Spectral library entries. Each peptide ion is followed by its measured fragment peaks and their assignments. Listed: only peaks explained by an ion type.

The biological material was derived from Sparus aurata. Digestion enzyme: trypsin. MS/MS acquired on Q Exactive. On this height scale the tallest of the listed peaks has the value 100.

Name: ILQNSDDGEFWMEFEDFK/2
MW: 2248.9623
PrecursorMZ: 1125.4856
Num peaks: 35
159.091 20 immonium W
199.180 91 a2
202.081 13 internal-NS
217.081 11 internal-ED-CO
227.174 47 b2
242.149 38 internal-LQ
243.108 32 internal-QN
245.075 11 internal-ED
261.089 14 internal-ME
277.117 14 internal-EF
294.180 93 y2
302.097 12 internal-DGE
330.140 12 internal-QNS
355.232 34 b3
356.191 14 internal-LQN
392.143 22 internal-FED
409.207 50 y3
469.274 13 b4
538.248 57 y4
685.317 100 y5
796.345 16 y6-H2O
814.358 71 y6
945.397 95 y7
1003.893 15 y16-NH3(2+)
1131.475 73 y8
1278.544 76 y9
1407.580 13 y10
1464.606 52 y11
1579.627 26 y12
1580.631 28 y12 M+1
1694.659 24 y13
1781.692 30 y14
1878.717 15 y15-NH3
1895.729 31 y15
1896.734 40 y15 M+1
Probability: 99%

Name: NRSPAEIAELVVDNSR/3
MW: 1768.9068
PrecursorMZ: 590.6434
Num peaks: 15
175.118 35 y1
376.192 34 y3
384.701 23 b7(2+)
420.219 20 b8(2+)
484.740 13 b9(2+)
491.218 33 y4
655.311 100 b6
689.353 82 y6
768.394 37 b7
802.437 36 y7
839.431 21 b8
931.478 24 y8
968.474 74 b9
1002.515 12 y9
1081.559 12 b10
Probability: 99%

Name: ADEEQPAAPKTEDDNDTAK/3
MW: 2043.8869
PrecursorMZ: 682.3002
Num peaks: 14
147.113 24 y1
159.076 50 a2
187.071 63 b2
218.150 14 y2
240.134 25 internal-PAA
319.198 18 y3
374.120 16 internal-DEE
617.285 46 y11(2+)
652.802 19 y12(2+)
736.847 100 y14(2+)
792.367 29 y15-NH3(2+)
1008.418 45 y9
1136.511 14 y10
1233.557 37 y11
Probability: 99%

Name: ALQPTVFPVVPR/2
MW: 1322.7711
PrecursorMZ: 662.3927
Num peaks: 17
101.071 88 immonium Q
120.080 47 immonium F
157.133 40 a2
175.118 11 y1
185.127 29 b2
272.170 12 y2
280.164 8 internal-PTV-H2O
298.174 10 internal-PTV
313.185 10 b3
506.300 6 y9(2+)
561.324 19 y10-H2O(2+)
567.358 41 y5
714.426 26 y6
813.493 10 y7
914.540 10 y8
993.584 5 y9-H2O
1011.592 100 y9
Probability: 99%

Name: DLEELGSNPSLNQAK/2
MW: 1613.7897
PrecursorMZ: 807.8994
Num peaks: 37
129.102 41 y1-H2O
130.086 31 y1-NH3
147.112 45 y1
171.112 8 internal-LG
185.091 7 internal-PS
201.123 100 a2
212.102 6 internal-NP
215.138 11 internal-LE-CO
218.149 12 y2
229.117 79 b2
231.096 8 internal-EE-CO
241.081 14 internal-EE-H2O
243.132 8 internal-LE
259.091 42 internal-EE
340.148 9 b3-H2O
346.206 9 y3
354.164 10 internal-LEE-H2O
358.159 46 b3
372.173 15 internal-LEE
443.222 8 y4-NH3
459.205 7 a4
460.249 31 y4
487.201 38 b4
540.276 8 internal-PSLNQ
573.332 9 y5
600.286 7 b5
611.311 10 internal-PSLNQA
657.305 8 b6
740.390 9 y7-NH3
757.417 94 y7
871.462 18 y8
958.491 18 y9
997.497 6 y10-H2O
998.489 8 y10-NH3
1015.513 86 y10
1128.598 30 y11
1257.633 12 y12
Probability: 99%